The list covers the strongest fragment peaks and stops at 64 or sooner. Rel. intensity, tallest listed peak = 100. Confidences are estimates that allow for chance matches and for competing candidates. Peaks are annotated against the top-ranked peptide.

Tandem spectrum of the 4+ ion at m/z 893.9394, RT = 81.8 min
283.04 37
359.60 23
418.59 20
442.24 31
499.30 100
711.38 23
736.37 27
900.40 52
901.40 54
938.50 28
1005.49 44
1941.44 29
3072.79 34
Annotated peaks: y4 at 499.30, y6 +PD at 711.38, y8 +VQ at 938.50, y18(2+) at 1005.49, b8 at 900.40, b8+i at 901.40
Possible sequences:
1) SSEPVREDPPVIQEPPGYAGYQHTVQPDPLNR 60%
Measured neutral mass: 3571.728 Da

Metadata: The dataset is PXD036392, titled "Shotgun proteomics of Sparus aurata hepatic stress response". Sample source (organism): Sparus aurata. The peptides result from digestion with trypsin. The instrument used was Q Exactive.